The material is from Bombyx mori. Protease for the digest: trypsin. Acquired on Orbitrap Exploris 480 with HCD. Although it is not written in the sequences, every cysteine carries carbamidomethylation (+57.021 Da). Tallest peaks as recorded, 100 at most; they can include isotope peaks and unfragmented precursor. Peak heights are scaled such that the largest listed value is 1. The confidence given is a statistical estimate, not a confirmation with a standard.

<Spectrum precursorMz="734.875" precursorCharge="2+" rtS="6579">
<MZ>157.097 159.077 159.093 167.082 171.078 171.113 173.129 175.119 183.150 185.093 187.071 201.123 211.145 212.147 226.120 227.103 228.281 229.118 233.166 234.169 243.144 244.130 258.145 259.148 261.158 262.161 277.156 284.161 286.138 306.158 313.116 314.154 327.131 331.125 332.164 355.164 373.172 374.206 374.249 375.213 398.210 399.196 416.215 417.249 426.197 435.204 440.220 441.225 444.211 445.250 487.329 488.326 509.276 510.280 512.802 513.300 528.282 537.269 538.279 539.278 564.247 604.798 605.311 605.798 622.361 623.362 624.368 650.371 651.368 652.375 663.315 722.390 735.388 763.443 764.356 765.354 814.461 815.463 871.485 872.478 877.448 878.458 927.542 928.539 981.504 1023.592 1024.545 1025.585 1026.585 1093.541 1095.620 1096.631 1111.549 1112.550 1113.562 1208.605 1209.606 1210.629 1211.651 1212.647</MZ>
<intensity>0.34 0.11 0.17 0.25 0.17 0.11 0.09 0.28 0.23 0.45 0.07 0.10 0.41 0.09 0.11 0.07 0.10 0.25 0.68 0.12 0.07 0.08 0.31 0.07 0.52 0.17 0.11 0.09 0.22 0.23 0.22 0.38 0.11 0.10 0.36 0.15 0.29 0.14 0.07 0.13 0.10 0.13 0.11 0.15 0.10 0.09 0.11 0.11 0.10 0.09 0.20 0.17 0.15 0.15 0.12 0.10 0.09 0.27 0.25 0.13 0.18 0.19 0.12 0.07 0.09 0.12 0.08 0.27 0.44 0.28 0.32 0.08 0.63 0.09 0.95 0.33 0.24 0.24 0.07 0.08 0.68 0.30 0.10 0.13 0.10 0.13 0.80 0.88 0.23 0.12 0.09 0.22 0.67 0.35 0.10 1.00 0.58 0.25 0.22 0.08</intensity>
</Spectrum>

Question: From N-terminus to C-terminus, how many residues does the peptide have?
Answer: The peptide has 12 residues.

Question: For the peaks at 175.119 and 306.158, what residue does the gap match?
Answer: They sit 131.039 apart, and that matches methionine (M) (residue mass 131.040).

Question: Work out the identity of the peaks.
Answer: y10 at 1208.605; y6 at 764.356; a2 at 233.166; y7 at 877.448; y9 at 1111.549; y10 isotope at 1209.606; b2 at 261.158; int. PSF at 332.164; y9 isotope at 1112.550; y6 isotope at 765.354; y5 at 663.315; y7 isotope at 878.458; y1 at 175.119; y2 at 306.158; y10++ at 604.798; y4 at 564.247; b2 isotope at 262.161; a4 at 417.249; a2 isotope at 234.169; y9-H2O at 1093.541; y9 2nd isotope at 1113.562; b4 at 445.250; y3 at 435.204

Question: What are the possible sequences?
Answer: FLPSFLTVEEMR
Match probability: 0.90
Other candidates: none

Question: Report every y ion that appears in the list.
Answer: y1, y2, y3, y4, y5, y6, y7, y9 and y10.

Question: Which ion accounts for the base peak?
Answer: Ion y10 is the peak at m/z 1208.605: the last 10 residues (PSFLTVEEMR), charge 1+.

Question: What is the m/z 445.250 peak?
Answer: Assignment for m/z 445.250: b4, i.e. the first 4 residues (FLPS), charge 1+.